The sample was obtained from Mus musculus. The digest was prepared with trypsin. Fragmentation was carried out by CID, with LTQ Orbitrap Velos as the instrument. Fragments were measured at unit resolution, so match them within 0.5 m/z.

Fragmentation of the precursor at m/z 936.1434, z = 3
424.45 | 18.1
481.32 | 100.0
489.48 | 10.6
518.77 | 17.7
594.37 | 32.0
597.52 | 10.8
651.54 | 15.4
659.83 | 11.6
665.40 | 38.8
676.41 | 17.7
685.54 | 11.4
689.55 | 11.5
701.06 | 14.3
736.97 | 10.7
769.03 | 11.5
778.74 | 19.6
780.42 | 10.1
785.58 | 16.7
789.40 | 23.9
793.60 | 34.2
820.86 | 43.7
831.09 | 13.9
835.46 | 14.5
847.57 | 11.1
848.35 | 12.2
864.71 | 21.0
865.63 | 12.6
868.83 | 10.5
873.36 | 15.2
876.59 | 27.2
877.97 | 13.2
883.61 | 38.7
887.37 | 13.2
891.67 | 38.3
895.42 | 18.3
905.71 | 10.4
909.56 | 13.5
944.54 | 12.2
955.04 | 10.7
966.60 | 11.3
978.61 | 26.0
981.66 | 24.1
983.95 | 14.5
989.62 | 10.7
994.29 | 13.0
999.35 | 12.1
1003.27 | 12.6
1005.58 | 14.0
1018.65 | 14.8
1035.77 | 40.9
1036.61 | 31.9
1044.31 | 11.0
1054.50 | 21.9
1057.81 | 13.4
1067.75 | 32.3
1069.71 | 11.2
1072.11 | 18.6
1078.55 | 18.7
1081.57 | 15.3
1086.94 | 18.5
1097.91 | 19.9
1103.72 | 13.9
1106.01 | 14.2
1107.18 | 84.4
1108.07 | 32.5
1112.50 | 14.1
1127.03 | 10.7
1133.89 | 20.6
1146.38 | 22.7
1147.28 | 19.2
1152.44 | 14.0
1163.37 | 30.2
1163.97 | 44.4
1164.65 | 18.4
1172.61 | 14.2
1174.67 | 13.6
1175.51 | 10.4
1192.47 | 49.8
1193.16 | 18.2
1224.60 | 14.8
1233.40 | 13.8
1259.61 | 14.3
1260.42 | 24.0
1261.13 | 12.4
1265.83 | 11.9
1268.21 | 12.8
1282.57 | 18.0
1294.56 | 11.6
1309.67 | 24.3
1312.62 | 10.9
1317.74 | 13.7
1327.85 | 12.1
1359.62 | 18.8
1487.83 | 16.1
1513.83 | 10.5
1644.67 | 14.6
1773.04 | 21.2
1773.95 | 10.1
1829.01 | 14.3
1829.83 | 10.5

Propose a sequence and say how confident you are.
SAEPLANTVLASETEEEGNAQALGPTAK[Label:13C(6)15N(2)] (99%)

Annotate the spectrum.
424.45 (y4); 481.32 (y5); 594.37 (y6); 665.40 (y7); 793.60 (y8); 864.71 (y9); 1035.77 (y11); 1164.65 (y12); 1260.42 (y25++); 883.61 (b9); 1067.75 (b11); 1513.83 (b15); 1829.01 (b18); 1107.18 (b22++); 1163.97 (b23++); 1192.47 (b24++); 847.57 (y9-NH3); 1018.65 (y11-NH3); 1265.83 (b13-H2O); 978.61 (y10 or b10-H2O); 865.63 (y9 isotope); 1036.61 (y11 isotope); 1829.83 (b18 isotope)

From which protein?
Treacle protein (Tcof1, O08784), residues 158 to 185.

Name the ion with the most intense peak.
The ion at m/z 481.32 is y5, corresponding to the last 5 residues (GPTAK), charge 1+.